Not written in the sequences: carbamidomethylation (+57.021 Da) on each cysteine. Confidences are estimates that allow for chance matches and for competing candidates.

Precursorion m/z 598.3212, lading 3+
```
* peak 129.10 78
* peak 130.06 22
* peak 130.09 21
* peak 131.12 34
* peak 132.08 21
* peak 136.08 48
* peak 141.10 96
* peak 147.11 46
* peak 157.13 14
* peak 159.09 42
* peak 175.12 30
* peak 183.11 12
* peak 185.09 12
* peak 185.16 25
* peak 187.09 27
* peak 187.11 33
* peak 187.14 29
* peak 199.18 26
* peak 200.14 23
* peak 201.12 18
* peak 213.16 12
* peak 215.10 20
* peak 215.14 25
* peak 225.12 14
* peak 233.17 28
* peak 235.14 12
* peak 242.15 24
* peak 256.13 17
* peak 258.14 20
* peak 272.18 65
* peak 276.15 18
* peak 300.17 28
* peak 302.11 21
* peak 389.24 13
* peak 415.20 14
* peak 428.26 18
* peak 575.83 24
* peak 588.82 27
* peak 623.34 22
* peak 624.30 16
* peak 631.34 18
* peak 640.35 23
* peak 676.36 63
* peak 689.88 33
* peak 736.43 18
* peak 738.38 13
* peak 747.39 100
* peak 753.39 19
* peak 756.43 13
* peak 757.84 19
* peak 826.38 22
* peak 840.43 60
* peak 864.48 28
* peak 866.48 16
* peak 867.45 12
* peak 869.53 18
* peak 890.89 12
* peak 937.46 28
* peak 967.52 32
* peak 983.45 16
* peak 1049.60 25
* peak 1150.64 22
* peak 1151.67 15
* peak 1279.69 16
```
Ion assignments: 147.11 -> y1 +K, 276.15 -> y2 +E, 389.24 -> y3 +L, 623.34 -> y5 +SF, 736.43 -> y6 +L, 864.48 -> y7 +Q, 1049.60 -> y9 +GK, 1150.64 -> y10 +T, 575.83 -> y10(2+), 1279.69 -> y11 +E, 640.35 -> y11(2+), 689.88 -> y12(2+) +V, 747.39 -> y13(2+) +D, 840.43 -> y14(2+) +W, 300.17 -> b2 +LW, 415.20 -> b3 +D, 129.10 -> y1-18, 130.09 -> y1-17, 258.14 -> y2-18, 631.34 -> y11-18(2+), 738.38 -> y13-18(2+), 272.18 -> a2, 159.09 -> immonium W
Leading candidate: LWDVETGKQLSFLEK
Estimated probability: 0.99
Not ruled out: none close
Modifications: none
Formula: C83H129N19O25
Error: +0.6 ppm
Share of listed intensity explained: 43%
Protein: Eukaryotic translation initiation factor 3 subunit I (A0A7M7T8S0)
Residues whose order the peaks leave open: G7-K8, S11-F12

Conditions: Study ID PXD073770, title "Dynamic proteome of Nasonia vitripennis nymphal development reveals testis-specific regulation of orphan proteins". The sample originates from Nasonia vitripennis. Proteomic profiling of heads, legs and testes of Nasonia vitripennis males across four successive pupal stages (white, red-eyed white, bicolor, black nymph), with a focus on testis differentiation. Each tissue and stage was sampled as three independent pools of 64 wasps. The digestion used trypsin. Acquisition instrument: Q Exactive HF.